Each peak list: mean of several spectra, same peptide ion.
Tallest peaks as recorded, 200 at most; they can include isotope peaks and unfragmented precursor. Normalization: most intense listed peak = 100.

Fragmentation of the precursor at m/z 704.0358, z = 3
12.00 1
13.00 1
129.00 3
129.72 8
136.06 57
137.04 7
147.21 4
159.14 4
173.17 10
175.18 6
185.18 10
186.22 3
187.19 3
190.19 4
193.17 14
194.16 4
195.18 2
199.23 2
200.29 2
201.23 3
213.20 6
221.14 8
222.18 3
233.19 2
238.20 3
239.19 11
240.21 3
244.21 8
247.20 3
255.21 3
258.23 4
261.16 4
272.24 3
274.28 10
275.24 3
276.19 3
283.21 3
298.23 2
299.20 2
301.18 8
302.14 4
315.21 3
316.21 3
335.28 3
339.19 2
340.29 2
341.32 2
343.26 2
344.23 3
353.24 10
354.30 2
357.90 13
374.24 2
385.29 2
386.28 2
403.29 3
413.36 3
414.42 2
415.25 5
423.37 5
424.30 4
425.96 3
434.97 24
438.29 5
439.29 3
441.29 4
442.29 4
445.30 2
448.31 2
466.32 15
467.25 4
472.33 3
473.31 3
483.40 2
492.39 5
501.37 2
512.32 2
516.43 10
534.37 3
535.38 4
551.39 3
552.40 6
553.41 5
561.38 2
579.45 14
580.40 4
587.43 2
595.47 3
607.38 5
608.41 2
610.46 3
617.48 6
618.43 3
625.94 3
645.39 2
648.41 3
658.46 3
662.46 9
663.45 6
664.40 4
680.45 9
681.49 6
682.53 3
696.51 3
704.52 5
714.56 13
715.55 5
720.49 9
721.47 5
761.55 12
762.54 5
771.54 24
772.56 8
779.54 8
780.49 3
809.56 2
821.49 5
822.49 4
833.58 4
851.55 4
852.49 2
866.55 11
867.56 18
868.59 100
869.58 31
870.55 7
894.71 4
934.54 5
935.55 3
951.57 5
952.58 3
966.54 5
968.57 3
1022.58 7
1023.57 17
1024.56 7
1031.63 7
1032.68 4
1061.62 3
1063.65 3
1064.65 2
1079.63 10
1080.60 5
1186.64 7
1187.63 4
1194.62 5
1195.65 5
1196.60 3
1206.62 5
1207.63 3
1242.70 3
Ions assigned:
- 868.59: y8
- 136.06: imm Y
- 869.58: y8 13C
- 434.97: y8^2
- 771.54: y7
- 466.32: b4
- 579.45: b5
- 714.56: y6
- 357.90: y6^2
- 761.55: b7-H2O
- 239.19: b2
- 866.55: a8
- 274.28: y2
- 353.24: b3
- 516.43: y4
- 1079.63: b10
- 680.45: b6
- 662.46: b6-H2O
- 779.54: b7
- 221.14: b2-H2O
- 772.56: y7 13C
- 1031.63: y9
- 175.18: y1
- 617.48: y5
- 951.57: b9
- 1080.60: b10 13C
- 715.55: y6 13C
- 467.25: b4 13C
- 1032.68: y9 13C
- 780.49: b7 13C
- 1242.70: b11
- 403.29: y3
- 335.28: b3-H2O
- 618.43: y5 13C
- 696.51: y6-H2O
- 952.58: b9 13C
- 561.38: b5-H2O
- 354.30: b3 13C
- 385.29: y3-H2O
Candidates:
- THNIITVN[Deamidated]GQYPGPTLEVR	near certain, 98%
Mods: deamidation on N8
Calculated mass: 2109.0855 Da
Backbone bonds with an ion: 16 of 18
Residues whose order the peaks leave open: T1-H2, N8-G9

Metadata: Taxonomy: Zea mays. Fragmentation type: HCD. Fragment m/z values are accurate only to about 0.5.